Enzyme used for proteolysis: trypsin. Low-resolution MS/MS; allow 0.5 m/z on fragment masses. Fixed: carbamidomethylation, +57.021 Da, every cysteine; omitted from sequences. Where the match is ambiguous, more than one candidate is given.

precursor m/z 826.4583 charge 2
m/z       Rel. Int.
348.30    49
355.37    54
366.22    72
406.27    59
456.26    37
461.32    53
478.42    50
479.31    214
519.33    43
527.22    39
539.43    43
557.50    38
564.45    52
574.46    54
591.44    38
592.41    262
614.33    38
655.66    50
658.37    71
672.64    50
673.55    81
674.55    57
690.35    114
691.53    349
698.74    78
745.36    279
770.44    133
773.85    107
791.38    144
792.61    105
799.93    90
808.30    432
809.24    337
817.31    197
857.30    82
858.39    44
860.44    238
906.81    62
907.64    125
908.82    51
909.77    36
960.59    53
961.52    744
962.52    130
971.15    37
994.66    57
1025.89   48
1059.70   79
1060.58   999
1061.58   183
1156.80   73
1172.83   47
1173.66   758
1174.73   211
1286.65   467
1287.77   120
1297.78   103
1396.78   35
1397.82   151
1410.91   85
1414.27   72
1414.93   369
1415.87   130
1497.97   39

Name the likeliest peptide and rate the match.
TK(+8)QIIVTDSTSDLSK(+8)
P(correct): 99%
Alternative assignments: none close

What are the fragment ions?
348.30 b3-H2O
355.37 y3
366.22 b3
461.32 b4-H2O
479.31 b4
557.50 y5
564.45 a5
574.46 b5-H2O
592.41 b5
658.37 y6
673.55 b6-H2O
691.53 b6
745.36 y7
817.31 prec-H2O 2+
860.44 y8
907.64 b8
908.82 b8 isotope
961.52 y9
962.52 y9 isotope
994.66 b9
1060.58 y10
1061.58 y10 isotope
1173.66 y11
1174.73 y11 isotope
1286.65 y12
1287.77 y12 isotope
1297.78 b12
1396.78 y13-H2O
1397.82 y13-NH3
1410.91 b13
1414.93 y13
1415.87 y13 isotope
1497.97 b14

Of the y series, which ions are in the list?
y3, y5, y6, y7, y8, y9, y10, y11, y12 and y13.

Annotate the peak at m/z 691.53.
m/z 691.53 is identified as b6, representing the first 6 residues (TKQIIV), charge 1+.

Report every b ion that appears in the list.
b3, b4, b5, b6, b8, b9, b12, b13 and b14.

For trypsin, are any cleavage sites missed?
The peptide contains none.